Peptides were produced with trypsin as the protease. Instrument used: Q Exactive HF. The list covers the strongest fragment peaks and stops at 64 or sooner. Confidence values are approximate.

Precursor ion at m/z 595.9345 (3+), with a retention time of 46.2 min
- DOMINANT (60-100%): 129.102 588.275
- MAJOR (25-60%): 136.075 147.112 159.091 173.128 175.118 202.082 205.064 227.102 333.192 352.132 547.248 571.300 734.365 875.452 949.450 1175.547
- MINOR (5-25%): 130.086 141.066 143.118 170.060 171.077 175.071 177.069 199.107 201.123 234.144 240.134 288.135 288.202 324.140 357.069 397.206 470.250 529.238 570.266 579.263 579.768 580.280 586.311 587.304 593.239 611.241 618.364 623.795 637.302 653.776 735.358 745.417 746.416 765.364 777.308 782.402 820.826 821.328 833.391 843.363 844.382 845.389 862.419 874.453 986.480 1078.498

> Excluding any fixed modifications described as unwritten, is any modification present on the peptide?
Yes, oxidation on M1.

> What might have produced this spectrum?
M[Oxidation]GFSTAPESQYTHWK
Match confidence: high, 99%
Runners-up: none

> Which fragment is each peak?
y1 (147.112), y2 (333.192), y3 (470.250), y4 (571.300), y5 (734.365), y6 (862.419), y7 (949.450), y8 (1078.498), y9 (1175.547), y9²⁺ (588.275), y10²⁺ (623.795), b2 (205.064), b3 (352.132), y1-H2O (129.102), y1-NH3 (130.086), y6-NH3 (845.389), y9-NH3²⁺ (579.768), b2-CH4SO (141.066), b3-CH4SO (288.135), b6-CH4SO (547.248), b6-H2O (593.239), a2 (177.069), a3 (324.140), int. PE-CO (199.107), int. PE (227.102), imm(Y) (136.075), imm(W) (159.091)

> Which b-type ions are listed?
b2 and b3.

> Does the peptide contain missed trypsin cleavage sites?
There are none.